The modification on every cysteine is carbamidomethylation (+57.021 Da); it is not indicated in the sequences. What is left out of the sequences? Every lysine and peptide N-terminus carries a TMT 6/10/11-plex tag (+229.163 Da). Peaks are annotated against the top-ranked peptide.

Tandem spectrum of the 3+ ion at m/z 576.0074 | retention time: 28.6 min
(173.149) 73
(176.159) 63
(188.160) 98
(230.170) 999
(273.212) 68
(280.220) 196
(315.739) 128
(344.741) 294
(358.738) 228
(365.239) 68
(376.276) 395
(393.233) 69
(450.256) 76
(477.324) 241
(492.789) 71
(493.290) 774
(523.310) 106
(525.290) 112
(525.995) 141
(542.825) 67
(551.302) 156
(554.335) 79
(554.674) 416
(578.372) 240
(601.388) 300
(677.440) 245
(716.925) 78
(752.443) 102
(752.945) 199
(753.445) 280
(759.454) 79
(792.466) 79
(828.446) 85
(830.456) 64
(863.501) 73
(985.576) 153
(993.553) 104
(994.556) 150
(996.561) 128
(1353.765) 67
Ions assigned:
- y1, 376.276
- y2, 477.324
- y3, 578.372
- y4, 677.440
- y5, 792.466
- b2^2, 358.738
- b3, 863.501
- b5^2, 525.290
- b5-CH4SO, 985.576
- precursor-CH4SO^3, 554.674
- whole tag, 230.170
First choice: KEM[Oxidation]ADVTTK (99%)
Formula: C66[13C]12H135N14[15N]3O23S
Mass error: +3.0 ppm
Explained intensity: 43%
Cleavages seen: 7 of 8
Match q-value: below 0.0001
Protein match: Titin (Ttn, A2ASS6)
Position in protein: 32326-32334
Stretches of unproven order: K1-E2

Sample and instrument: The origin of the sample is Mus musculus. Recorded for this sample: material: skeletal muscle. The digesting enzyme was trypsin. Tandem mass spectra were obtained on Q Exactive HF.